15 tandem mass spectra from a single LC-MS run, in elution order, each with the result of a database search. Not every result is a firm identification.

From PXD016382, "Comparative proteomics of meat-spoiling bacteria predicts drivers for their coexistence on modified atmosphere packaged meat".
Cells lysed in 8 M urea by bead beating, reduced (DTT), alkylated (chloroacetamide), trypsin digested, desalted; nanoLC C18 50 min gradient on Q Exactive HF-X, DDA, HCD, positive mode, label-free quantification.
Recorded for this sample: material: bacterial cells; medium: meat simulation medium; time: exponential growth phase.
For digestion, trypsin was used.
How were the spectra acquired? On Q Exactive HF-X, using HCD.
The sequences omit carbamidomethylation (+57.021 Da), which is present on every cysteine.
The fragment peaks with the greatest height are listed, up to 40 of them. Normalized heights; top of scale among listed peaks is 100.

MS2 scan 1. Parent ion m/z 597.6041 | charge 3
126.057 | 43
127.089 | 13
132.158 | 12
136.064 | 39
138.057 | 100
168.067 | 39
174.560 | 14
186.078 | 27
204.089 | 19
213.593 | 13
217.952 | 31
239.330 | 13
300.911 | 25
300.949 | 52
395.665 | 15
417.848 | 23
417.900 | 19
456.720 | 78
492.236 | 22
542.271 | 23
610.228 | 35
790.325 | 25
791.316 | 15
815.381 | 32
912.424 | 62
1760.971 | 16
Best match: no reliable match

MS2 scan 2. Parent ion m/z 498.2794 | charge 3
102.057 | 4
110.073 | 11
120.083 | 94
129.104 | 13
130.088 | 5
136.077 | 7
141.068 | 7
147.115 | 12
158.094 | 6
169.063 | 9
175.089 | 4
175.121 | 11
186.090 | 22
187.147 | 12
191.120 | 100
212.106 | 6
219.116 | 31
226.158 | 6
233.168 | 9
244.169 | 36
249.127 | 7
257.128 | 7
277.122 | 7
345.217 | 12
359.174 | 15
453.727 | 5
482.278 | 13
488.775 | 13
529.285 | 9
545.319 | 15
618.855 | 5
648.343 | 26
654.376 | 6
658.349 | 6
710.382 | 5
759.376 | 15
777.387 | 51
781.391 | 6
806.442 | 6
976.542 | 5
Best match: KIDQAGAVGYIETK
ID confidence: tentative
Explained peaks: 147.115 is y1 | 136.077 is imm. Y | 130.088 is y1-NH3 | 710.382 is y6 | 102.057 is imm. E

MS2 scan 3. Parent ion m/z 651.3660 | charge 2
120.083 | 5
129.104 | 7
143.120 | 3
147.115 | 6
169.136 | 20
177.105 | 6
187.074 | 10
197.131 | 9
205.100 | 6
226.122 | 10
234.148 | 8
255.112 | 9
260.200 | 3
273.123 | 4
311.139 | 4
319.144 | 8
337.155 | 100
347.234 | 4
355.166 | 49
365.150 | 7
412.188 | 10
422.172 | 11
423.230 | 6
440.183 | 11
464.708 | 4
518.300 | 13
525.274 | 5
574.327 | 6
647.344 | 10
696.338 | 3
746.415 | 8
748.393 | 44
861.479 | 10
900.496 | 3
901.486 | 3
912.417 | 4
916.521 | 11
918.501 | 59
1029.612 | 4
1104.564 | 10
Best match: NGTIGITAPSSGVK
ID confidence: good
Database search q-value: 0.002
Explained peaks: 916.521 is y10 | 255.112 is b3-H2O | 746.415 is y8 | 129.104 is y1-H2O | 147.115 is y1 | 574.327 is y6 | 273.123 is b3 | 1029.612 is y11

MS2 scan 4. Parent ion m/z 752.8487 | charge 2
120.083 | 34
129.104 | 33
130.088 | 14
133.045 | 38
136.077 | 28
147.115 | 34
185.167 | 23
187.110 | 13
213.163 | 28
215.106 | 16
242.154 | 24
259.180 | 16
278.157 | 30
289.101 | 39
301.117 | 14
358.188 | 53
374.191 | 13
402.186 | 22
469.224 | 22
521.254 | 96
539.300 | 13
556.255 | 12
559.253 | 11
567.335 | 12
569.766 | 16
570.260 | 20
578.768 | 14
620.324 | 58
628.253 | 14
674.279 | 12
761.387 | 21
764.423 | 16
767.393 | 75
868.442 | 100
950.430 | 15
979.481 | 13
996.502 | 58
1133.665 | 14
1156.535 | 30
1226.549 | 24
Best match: unidentified

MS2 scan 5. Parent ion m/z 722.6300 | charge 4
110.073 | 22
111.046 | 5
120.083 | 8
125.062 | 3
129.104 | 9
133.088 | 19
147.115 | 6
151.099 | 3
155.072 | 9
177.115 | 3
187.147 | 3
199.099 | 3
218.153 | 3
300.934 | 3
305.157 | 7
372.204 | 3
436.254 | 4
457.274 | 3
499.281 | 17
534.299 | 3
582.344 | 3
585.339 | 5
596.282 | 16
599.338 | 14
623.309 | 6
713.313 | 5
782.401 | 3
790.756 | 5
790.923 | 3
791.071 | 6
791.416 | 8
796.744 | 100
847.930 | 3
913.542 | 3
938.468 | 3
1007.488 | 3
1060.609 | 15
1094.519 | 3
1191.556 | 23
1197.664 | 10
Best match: no reliable match

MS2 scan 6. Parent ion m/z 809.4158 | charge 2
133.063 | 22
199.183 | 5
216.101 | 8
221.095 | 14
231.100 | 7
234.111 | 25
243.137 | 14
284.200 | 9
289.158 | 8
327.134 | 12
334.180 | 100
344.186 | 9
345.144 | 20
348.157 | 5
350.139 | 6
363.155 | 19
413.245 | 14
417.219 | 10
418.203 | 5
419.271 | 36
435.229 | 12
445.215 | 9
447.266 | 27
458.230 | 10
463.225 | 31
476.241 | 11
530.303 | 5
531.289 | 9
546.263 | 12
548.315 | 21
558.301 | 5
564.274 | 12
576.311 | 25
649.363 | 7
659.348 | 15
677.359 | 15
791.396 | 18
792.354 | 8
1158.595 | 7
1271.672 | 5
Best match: no reliable match

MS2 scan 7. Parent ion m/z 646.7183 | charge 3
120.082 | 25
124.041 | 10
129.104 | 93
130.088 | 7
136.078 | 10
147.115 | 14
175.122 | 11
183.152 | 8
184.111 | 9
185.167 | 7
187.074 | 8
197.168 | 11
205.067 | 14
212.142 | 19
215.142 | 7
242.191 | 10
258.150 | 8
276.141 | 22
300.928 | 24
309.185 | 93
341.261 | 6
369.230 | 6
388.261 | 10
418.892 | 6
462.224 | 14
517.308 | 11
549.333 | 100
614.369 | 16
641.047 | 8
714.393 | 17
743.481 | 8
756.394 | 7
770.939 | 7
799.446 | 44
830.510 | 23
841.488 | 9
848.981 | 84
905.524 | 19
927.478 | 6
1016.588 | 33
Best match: KIVGLTNDPELLNSIRR
ID confidence: good
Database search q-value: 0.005
Explained peaks: 549.333 is y9²⁺ | 848.981 is y15²⁺ | 799.446 is y14²⁺ | 905.524 is y16²⁺ | 714.393 is y12²⁺ | 175.122 is y1 | 242.191 is b2 | 841.488 is b8 | 641.047 is p-NH3³⁺ | 770.939 is y13²⁺ | 341.261 is b3
Another precursor seems to contribute: M[Oxidation]KWSLLELQK, charge 2, m/z 646.37; its peaks: 147.115 is y1 | 276.141 is b2 | 388.261 is y3 | 462.224 is b3 | 517.308 is y4 | 743.481 is y6 | 830.510 is y7 | 1016.588 is y8

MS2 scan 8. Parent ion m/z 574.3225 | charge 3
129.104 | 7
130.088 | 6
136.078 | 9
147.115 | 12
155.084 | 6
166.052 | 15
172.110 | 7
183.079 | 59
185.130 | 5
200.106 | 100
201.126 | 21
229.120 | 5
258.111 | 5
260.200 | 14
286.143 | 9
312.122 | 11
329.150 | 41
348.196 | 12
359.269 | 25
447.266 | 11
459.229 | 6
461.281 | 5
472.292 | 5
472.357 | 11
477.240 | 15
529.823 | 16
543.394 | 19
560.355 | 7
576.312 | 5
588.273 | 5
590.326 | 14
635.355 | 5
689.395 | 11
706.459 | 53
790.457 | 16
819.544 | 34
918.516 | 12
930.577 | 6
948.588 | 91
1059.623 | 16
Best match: unknown

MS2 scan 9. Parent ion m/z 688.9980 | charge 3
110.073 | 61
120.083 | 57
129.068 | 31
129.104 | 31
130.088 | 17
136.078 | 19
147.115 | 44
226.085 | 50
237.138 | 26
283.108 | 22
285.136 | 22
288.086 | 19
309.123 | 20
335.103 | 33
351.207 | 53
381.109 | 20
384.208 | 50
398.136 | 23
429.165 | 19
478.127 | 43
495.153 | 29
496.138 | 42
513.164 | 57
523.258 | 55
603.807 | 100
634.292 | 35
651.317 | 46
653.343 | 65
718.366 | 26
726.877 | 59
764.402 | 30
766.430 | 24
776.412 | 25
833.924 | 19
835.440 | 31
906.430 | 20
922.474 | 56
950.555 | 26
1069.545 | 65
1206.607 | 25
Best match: no peptide assigned

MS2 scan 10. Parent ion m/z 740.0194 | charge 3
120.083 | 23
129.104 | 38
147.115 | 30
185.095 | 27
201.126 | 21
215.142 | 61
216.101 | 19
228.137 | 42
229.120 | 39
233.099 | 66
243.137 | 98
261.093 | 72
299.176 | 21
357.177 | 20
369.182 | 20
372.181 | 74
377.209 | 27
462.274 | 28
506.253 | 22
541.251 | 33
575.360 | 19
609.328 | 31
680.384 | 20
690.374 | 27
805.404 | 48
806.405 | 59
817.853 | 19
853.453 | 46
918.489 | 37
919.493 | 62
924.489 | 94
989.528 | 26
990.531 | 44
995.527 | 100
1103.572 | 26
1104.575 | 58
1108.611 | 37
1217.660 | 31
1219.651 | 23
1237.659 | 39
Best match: none found

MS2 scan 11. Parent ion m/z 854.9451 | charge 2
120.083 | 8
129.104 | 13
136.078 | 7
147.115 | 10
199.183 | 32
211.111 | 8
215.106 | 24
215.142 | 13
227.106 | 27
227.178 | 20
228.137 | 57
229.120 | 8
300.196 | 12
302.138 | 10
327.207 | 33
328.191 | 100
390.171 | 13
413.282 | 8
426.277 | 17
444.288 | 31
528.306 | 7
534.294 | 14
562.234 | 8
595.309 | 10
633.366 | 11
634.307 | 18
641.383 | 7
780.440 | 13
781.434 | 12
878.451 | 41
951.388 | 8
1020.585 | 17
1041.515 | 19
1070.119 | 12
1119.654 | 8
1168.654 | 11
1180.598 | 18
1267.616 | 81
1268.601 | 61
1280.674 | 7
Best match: unidentified

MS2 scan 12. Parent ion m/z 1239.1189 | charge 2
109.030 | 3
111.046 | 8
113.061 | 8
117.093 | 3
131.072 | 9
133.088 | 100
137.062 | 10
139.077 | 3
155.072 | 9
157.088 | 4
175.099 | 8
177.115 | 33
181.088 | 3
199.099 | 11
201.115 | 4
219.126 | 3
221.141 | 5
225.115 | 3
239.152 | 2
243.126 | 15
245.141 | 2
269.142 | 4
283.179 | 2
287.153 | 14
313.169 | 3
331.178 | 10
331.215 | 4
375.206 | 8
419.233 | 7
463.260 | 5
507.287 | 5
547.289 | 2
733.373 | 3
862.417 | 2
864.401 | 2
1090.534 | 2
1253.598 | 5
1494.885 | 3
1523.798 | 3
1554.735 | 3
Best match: unassigned

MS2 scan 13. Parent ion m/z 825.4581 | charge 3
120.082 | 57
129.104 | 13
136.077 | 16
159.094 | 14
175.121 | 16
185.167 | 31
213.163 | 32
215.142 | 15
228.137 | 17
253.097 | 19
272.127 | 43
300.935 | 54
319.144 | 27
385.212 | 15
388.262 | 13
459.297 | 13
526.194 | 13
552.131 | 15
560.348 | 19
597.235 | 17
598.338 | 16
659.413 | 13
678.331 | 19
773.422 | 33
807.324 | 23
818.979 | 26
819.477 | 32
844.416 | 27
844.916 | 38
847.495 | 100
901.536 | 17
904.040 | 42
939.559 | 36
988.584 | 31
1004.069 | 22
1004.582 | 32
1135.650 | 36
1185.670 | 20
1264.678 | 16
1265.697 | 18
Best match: unassigned

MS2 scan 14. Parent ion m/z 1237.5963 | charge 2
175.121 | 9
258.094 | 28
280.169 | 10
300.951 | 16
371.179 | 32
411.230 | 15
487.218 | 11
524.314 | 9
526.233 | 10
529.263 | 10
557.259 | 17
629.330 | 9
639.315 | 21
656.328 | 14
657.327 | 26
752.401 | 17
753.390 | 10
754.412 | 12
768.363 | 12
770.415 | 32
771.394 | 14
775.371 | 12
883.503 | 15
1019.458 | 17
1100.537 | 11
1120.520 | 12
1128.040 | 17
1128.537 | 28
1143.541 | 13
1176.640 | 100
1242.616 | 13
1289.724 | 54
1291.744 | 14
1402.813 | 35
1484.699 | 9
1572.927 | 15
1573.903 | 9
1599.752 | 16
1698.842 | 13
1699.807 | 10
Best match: none found

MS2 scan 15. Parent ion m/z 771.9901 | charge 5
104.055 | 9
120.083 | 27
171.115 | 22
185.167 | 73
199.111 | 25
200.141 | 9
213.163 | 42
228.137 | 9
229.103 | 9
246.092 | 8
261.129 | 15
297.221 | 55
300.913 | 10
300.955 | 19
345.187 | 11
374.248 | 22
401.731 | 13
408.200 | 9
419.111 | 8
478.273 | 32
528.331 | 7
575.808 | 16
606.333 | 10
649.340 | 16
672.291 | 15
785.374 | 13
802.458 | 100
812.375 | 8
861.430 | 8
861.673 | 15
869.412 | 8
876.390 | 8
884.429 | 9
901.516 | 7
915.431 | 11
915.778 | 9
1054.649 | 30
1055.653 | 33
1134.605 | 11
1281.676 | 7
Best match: no reliable match